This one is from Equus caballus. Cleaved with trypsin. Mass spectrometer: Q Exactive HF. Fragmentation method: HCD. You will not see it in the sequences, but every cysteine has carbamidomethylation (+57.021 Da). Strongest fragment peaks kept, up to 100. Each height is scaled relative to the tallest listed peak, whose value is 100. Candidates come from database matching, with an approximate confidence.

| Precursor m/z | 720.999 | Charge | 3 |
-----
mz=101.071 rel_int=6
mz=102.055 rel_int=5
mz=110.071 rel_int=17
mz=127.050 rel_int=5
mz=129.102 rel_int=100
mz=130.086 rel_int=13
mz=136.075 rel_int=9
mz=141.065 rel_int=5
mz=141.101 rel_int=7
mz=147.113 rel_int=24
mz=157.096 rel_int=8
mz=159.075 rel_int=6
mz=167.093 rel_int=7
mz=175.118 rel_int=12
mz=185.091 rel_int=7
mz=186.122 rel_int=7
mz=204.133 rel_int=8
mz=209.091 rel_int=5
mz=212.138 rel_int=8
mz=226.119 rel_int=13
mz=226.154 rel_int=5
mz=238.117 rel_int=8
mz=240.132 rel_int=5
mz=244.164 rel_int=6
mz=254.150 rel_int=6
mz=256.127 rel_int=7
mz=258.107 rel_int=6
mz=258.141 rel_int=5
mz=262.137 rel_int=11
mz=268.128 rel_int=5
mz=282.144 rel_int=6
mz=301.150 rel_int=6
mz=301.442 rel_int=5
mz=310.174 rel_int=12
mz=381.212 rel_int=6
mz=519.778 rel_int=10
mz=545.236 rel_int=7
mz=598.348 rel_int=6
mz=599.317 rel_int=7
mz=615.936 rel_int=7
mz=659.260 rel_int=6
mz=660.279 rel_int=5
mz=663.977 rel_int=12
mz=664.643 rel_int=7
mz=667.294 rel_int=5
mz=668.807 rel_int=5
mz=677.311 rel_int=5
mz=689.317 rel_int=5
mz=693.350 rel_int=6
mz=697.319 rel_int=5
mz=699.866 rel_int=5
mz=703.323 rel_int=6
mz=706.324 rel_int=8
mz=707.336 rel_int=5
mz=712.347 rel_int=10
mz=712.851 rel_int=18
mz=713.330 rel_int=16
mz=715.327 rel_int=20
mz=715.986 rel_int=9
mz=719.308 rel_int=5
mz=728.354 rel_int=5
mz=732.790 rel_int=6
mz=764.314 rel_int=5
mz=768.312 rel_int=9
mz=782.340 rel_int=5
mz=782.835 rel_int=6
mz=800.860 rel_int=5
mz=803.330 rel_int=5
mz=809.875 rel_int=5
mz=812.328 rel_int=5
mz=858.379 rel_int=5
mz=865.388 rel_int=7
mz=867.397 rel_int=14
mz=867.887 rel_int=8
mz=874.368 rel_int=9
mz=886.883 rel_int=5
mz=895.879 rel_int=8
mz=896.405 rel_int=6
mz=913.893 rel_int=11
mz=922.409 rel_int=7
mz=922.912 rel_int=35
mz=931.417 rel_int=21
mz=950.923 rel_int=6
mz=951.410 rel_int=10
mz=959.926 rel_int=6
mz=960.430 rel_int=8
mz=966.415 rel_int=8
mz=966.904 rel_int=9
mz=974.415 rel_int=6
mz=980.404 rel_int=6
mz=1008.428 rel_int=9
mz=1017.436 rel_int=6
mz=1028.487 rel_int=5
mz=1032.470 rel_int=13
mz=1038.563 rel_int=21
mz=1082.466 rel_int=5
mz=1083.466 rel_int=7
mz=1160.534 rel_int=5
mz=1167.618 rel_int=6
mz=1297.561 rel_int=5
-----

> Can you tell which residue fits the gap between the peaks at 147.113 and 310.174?
A difference of 163.061 is observed; it matches tyrosine (Y), residue mass 163.063.

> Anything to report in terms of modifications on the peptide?
No, none.

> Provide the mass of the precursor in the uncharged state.
It is 2159.975 Da, since (m/z − 1.00728) × 3 gives that value.

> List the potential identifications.
- KTSPPSHETDTDHEAFAYK	99%

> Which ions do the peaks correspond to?
E immonium (102.055), H immonium (110.071), y1-18 (129.102), y1-17 (130.086), Y immonium (136.075), y1 (147.113), b2-18 (212.138), y4-17^2 (256.127), int(SPP) (282.144), y2 (310.174), y3 (381.212), y5 (599.317), prec-17^3 (715.327), y6 (728.354), y13^2 (782.340), y13^2 isotope (782.835), y15-18^2 (865.388), y15^2 (874.368), y16-18^2 (913.893), y16^2 (922.912), y17^2 (966.415), y18-17^2 (1008.428), y11 (1297.561)

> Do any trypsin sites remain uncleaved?
Yes: after K1 (1 in all).

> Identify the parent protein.
Uterine serpin (D5SHI5), residues 42 to 60 (not unique: other genes encoding it, 3).

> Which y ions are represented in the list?
y1, y2, y3, y5, y6, y11, y13, y15, y16 and y17.

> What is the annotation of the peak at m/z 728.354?
m/z 728.354 is assigned as y6, that is, the last 6 residues (EAFAYK), charge 1+.